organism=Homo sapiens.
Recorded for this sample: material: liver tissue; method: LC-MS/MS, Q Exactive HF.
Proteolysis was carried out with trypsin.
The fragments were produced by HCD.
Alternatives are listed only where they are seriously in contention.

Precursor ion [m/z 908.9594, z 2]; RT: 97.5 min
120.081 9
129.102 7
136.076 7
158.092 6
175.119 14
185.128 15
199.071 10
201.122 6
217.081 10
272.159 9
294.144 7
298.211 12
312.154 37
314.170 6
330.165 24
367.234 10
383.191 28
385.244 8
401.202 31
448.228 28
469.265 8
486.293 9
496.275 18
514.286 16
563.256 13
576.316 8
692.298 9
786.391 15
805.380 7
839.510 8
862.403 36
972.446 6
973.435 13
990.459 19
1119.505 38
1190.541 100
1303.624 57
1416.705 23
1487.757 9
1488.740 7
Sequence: ESLALIAEQGLEN[Deamidated]SWR
Assignment confidence: 0.99
Molecular formula: C79H125N21O28
Mass error: +2.2 ppm
Bonds covered: 13 of 15
Protein match: Alanine--glyoxylate aminotransferase (AGXT, P21549)
Protein positions: 274-289
Observed mass: 1815.904 Da
Order not shown by the fragments: E1-S2, S14-W15
Peaks accounted for: 175.119 y1, 448.228 y3, 563.256 y4, 692.298 y5, 805.380 y6, 862.403 y7, 990.459 y8, 1119.505 y9, 1190.541 y10, 1303.624 y11, 1416.705 y12, 1487.757 y13, 217.081 b2, 330.165 b3, 401.202 b4, 514.286 b5, 158.092 y1-NH3, 972.446 y8-H2O, 973.435 y8-NH3, 199.071 b2-H2O, 312.154 b3-H2O, 383.191 b4-H2O, 496.275 b5-H2O, 486.293 a5, 185.128 int. LA, 201.122 int. SL, 272.159 int. SLA, 298.211 int. LAL, 314.170 int. IAE, 385.244 int. SLAL